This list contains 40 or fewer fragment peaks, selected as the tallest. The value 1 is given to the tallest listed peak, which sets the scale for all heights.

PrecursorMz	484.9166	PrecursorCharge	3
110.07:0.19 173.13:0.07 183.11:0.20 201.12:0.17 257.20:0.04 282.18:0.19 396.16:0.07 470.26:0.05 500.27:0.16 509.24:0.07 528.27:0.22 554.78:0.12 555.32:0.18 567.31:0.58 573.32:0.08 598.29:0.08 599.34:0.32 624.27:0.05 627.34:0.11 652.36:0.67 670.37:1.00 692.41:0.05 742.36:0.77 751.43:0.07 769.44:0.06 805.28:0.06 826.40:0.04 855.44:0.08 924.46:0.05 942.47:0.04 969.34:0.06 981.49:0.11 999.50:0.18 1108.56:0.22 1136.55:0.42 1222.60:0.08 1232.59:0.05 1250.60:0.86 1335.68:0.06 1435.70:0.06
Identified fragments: y6 at 598.29, y8 +DL at 826.40, b4 at 528.27, b5 +V at 627.34, b6 +D at 742.36, b7 +L at 855.44, b8 +S at 942.47, b9 +G at 999.50, b10 +H at 1136.55, b11 +N at 1250.60, b8-H2O at 924.46, b9-H2O at 981.49, b11-H2O at 1232.59, a5 at 599.34, a10 at 1108.56, a11 at 1222.60, LS-CO internal at 173.13, LS-H2O internal at 183.11, LS internal at 201.12, SGHN internal at 396.16, Imm-H at 110.07
Ranked matches:
1. HRSFVDLSGHNLA (prob. 0.99)
Elemental formula: C63H97N21O19
Mass error: +0.7 ppm
Protein match: Calsyntenin-1 (CLSTN1, O94985)
Residues: 836-848
Precursor neutral mass: 1451.728 Da
Residues the ladder does not order: H1-F4, L12-A13

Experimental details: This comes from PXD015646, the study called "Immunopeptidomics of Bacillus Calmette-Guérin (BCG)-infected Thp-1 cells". Sample details: organism: Homo sapiens infected with Mycobacterium bovis BCG; strain: THP-1; material: macrophage-like cells (PMA-differentiated); treatment: infection with BCG-GFP; extract: HLA class I-bound peptides (W6/32 immunoprecipitation); fraction: pooled odd HPLC fractions. Measurement was carried out with no protease digestion. The instrument used was Orbitrap Fusion Lumos.